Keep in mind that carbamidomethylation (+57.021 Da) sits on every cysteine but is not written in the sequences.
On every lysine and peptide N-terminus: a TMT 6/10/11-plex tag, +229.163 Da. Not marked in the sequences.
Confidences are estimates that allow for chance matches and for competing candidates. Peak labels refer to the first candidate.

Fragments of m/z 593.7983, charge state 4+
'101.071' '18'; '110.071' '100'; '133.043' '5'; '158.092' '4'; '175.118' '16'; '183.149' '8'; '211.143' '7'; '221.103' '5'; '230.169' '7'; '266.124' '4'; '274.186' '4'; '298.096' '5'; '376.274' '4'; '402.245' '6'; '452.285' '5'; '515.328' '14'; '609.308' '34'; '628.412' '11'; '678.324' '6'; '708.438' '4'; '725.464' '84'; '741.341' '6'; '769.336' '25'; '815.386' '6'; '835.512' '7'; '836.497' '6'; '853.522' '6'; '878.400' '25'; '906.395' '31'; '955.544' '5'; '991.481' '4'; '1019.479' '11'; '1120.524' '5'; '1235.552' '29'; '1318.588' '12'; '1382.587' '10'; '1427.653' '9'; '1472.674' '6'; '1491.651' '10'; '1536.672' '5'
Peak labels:
m/z 101.071: Q immonium
m/z 110.071: H immonium
m/z 133.043: C(cam) immonium
m/z 158.092: y1-NH3
m/z 175.118: y1
m/z 183.149: int PL-CO
m/z 211.143: int PL
m/z 230.169: intact tag
m/z 266.124: int HQ
m/z 274.186: y2
m/z 298.096: int CH
m/z 402.245: y3
m/z 452.285: int QPLL
m/z 515.328: y4
m/z 609.308: b3
m/z 628.412: y5
m/z 708.438: y6-NH3
m/z 725.464: y6
m/z 741.341: a4
m/z 769.336: b4
m/z 836.497: y7-NH3
m/z 853.522: y7
m/z 878.400: a5
m/z 906.395: b5
m/z 991.481: a6
m/z 1019.479: b6
m/z 1120.524: b7
m/z 1235.552: b8
m/z 1318.588: b9-CH4SO
m/z 1382.587: b9
Interpretation: TYDCHITDM[Oxidation]HQPLLQVR, confident, 99%
Monoisotopic mass: 2371.1616 Da
Precursor error: +1.1 ppm
Matched intensity: 89%
Bond coverage: 14 of 16
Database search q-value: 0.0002
Organism: Nematostella vectensis
Observed mass: 2371.164 Da
Residues whose order the peaks leave open: T1-D3

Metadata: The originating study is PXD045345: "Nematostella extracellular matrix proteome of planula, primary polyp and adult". Sample organism: Nematostella vectensis. Experimental condition: material: decellularized mesoglea (extracellular matrix). The protease here was trypsin. MS used: Q Exactive.